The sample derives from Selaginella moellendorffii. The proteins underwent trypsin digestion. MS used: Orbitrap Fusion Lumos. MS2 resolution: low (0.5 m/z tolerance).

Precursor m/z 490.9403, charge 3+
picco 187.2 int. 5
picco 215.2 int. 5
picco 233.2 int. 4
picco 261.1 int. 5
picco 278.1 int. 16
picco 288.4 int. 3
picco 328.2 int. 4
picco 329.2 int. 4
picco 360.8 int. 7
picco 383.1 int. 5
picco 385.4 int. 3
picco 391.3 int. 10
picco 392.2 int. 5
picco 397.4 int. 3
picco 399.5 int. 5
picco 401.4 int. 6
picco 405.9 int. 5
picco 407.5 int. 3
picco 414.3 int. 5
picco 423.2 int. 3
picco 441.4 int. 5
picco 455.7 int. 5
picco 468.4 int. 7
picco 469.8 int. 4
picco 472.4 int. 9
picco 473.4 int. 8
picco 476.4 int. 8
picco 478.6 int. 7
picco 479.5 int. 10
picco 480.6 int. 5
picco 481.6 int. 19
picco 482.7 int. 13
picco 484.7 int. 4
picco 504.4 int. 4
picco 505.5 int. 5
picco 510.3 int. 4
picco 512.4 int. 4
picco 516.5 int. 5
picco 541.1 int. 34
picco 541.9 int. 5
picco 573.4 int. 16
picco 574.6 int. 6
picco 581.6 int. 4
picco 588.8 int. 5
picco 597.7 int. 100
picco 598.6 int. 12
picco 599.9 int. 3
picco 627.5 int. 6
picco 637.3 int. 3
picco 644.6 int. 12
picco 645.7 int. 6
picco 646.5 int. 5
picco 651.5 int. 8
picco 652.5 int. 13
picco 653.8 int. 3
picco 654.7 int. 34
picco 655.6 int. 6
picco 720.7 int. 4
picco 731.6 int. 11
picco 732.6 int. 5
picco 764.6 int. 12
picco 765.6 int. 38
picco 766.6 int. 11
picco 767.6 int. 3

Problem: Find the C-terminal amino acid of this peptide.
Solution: R, arginine.

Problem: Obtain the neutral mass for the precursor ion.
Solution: 1469.799 Da, which is the difference m/z − 1.00728 multiplied by 3.

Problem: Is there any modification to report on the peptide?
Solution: No, nothing to report.

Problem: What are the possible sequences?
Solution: YNLVHISAGDLLR (0.99)

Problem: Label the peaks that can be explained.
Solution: 597.7: y11++, 654.7: y12++, 541.1: y10++, 573.4: y5, 278.1: b2, 391.3: b3, 574.6: y5 iso1, 401.4: y3, 261.1: b2-NH3, 516.5: y4, 288.4: y2

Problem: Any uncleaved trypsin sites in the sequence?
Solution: No missed cleavages.

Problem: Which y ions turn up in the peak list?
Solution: y2, y3, y4, y5, y10, y11 and y12.